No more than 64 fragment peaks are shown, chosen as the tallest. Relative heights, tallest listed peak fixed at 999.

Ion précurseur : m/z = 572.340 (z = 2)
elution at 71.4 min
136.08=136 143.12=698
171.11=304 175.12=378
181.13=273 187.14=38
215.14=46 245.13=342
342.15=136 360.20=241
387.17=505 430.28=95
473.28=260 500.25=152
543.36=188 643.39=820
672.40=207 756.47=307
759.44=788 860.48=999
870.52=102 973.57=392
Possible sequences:
  GILTSELALAR (confidence 99%)
PTMs: none; Formula: C50H90N14O16; Calculated mass: 1142.6659 Da; Bond coverage: 7 of 10; Observed mass: 1142.665 Da
Fragment assignments: 175.12 = y1 +R, 430.28 = y4 +ALA, 543.36 = y5 +L, 672.40 = y6 +E, 759.44 = y7 +S, 860.48 = y8 +T, 973.57 = y9 +L, 171.11 = b2 +GI, 143.12 = a2, 187.14 = LT-CO internal, 215.14 = LT internal

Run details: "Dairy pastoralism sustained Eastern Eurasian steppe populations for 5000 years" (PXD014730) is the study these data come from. Ancient dental calculus from individuals at archaeological sites in the Eastern Eurasian steppe was analysed by shotgun proteomics to detect dietary milk proteins. The aim was to date the onset of ruminant and horse dairying across about 5000 years. Conditions of this sample: organism: Homo sapiens (ancient); material: dental calculus; extract: demineralized, SP3 protein extraction. The protease here was trypsin. The mass spectrometer was Q Exactive.